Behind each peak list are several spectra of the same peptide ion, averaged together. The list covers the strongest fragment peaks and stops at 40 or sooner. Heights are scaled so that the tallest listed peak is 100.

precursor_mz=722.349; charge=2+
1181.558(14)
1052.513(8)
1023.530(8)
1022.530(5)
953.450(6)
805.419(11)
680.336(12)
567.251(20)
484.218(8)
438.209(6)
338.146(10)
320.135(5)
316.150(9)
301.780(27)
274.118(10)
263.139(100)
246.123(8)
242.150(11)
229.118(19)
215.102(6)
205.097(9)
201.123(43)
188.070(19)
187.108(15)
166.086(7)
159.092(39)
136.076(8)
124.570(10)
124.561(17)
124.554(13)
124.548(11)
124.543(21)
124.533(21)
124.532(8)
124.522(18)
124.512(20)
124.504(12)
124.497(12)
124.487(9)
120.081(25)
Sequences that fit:
1. DLSWITQHAEPF	probable
Mods: none
Monoisotopic mass: 1442.6830 Da
Intensity explained: 48%
Backbone bonds with an ion: 5 of 11
Protein match: Aminomethyltransferase (gcvT, P27248)
Location: 121-132
Order not fixed by the main ion series: D1-L2, W4-A9
Annotation:
| m/z | ion |
|---|---|
| 263.139 | y2 |
| 201.123 | a2 |
| 159.092 | imm(W) |
| 120.081 | imm(F) |
| 229.118 | b2 |
| 1181.558 | b10 |
| 274.118 | internal SW |
| 338.146 | internal HAE |
| 316.150 | b3 |
| 1052.513 | b9 |
| 484.218 | b4-H2O |
| 246.123 | internal SW-CO |
| 166.086 | y1 |
| 438.209 | internal TQHA |
| 320.135 | internal HAE-H2O |

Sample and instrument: The sample material stems from Escherichia coli. Precursor fragmentation: HCD.